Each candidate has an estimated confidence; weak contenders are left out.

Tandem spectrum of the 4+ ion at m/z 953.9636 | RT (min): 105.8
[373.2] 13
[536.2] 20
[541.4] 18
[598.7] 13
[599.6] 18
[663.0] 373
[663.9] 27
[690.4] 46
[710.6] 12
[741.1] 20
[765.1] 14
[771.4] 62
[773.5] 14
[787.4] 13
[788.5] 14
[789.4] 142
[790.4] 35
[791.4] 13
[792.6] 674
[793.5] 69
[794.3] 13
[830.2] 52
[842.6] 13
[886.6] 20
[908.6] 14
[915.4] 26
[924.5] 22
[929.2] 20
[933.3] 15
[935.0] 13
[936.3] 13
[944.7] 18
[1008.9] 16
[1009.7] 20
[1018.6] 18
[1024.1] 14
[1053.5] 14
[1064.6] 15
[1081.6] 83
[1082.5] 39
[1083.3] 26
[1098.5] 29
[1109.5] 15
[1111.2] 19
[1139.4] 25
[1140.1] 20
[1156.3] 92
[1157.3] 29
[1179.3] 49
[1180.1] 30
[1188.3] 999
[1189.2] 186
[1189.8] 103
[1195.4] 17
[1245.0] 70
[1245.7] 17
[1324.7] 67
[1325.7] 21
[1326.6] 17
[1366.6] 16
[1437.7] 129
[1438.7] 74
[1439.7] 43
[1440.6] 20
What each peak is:
- y7, 924.5
- y14^2+, 886.6
- y18^3+, 741.1
- y20^2+, 1188.3
- y20^3+, 792.6
- y21^2+, 1245.0
- b6, 789.4
- b8, 1081.6
- b10, 1324.7
- b10^2+, 663.0
- b11, 1437.7
- y16-18^2+, 1009.7
- y20-18^2+, 1179.3
- b6-18, 771.4
- b6 isotope, 790.4
- b10 isotope, 1325.7
- b11 isotope, 1438.7
Possible identities:
* [TMT6plex]-SGNSDVYENEIPGGQYTNLHFQAHSM[Oxidation]GLGSK[TMT6plex] isolated at M+1 (prob. 0.40)
* [TMT6plex]-SGNSDVYENEIPGGQYTNLHFQ[Deamidated]AHSM[Oxidation]GLGSK[TMT6plex] (prob. 0.15)
* [TMT6plex]-SGNSDVYENEIPGGQ[Deamidated]YTNLHFQAHSM[Oxidation]GLGSK[TMT6plex] (prob. 0.05)
* [TMT6plex]-SGNSDVYEN[Deamidated]EIPGGQYTNLHFQAHSM[Oxidation]GLGSK[TMT6plex] (prob. 0.05)
* other (prob. 0.35)

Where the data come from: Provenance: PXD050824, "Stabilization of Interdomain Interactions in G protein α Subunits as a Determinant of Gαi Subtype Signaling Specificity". Species sampled: Homo sapiens. The digestion used trypsin. Spectra were recorded on Orbitrap Fusion using CID fragmentation. Low-resolution MS/MS; allow 0.5 m/z on fragment masses.